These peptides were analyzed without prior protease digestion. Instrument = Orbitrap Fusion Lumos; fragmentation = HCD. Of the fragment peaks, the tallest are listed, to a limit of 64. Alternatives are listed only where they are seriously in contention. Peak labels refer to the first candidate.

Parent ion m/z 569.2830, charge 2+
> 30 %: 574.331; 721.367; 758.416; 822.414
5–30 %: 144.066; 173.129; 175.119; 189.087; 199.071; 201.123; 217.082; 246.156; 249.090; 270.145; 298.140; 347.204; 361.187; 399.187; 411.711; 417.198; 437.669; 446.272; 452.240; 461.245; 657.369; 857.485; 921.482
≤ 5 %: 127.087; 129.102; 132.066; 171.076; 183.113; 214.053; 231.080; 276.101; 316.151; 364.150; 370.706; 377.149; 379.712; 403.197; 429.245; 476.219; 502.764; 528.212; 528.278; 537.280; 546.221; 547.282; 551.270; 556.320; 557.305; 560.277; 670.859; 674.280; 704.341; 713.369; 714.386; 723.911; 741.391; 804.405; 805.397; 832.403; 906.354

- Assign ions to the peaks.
  int TV-CO	173.13
y1	175.12
int TV-H2O	183.11
a2	189.09
b2-H2O	199.07
int TV	201.12
b2	217.08
int TM[Oxidation]-H2O	231.08
y2	246.16
int TM[Oxidation]	249.09
int M[Oxidation]Q	276.10
b3-H2O	298.14
b3	316.15
y3	347.20
y6++	361.19
int TM[Oxidation]Q	377.15
y7-CH4SO++	379.71
b4-H2O	399.19
y7-NH3++	403.20
y7++	411.71
b4	417.20
y4-NH3	429.25
y4	446.27
y8-H2O++	452.24
y8++	461.25
int VTM[Oxidation]Q	476.22
y9-H2O++	502.76
prec-CH4SO++	537.28
b5-H2O	546.22
y5-H2O	556.32
y5-NH3	557.31
prec-H2O++	560.28
y5	574.33
y6-CH4SO	657.37
b6-H2O	674.28
y6-NH3	704.34
y6	721.37
y7-CH4SO	758.42
y7-H2O	804.41
y7	822.41
y8-CH4SO	857.49
y8	921.48

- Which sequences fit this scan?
  DTVTM[Oxidation]QVTAR
Estimated confidence: near certain

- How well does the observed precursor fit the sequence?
  Calculation gives m/z 569.2821, hence an error of +1.6 ppm.

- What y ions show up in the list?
  y1, y2, y3, y4, y5, y6, y7 and y8.

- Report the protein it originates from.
  Coatomer subunit gamma-1 (COPG1, Q9Y678), residues 850 to 859.

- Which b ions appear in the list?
  b2, b3 and b4.